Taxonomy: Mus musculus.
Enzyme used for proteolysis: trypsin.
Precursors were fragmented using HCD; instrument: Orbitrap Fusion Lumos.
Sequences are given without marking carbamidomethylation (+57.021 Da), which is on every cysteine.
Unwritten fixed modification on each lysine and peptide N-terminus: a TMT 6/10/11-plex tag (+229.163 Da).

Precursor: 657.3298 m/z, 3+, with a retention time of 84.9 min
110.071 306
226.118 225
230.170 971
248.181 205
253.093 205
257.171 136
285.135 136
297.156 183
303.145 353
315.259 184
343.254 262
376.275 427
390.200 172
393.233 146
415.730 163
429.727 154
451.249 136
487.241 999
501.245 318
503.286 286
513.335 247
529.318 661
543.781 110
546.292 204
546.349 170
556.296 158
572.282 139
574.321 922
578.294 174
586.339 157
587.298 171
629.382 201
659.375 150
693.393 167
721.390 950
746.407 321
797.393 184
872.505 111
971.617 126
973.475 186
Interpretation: CLAFHDISPQAPTHF (prob. 99%)
Modifications: only the fixed ones
Molecular formula: C87[13C]4H133N22[15N]O24S
Monoisotopic mass: 1968.9719 Da
Precursor error: -2.2 ppm
Cleavages seen: 11 of 14
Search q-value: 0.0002
Protein: Adenosine 5'-monophosphoramidase HINT1 (Hint1, P70349)
Residues: 38-52
Protein's organism: Mus musculus
Cleavage: one end was not made by the enzyme
Fragment matches: 110.071 imm H, 226.118 internal PQ, 230.170 cleaved tag, 253.093 internal HD, 285.135 y2-18, 297.156 internal PQA, 303.145 y2, 390.200 b1, 429.727 b5^2, 487.241 b6^2, 501.245 y4, 503.286 b2, 543.781 b7^2, 572.282 y5, 574.321 b3, 578.294 b8-18^2, 587.298 b8^2, 693.393 a4, 721.390 b4, 797.393 y7, 973.475 b6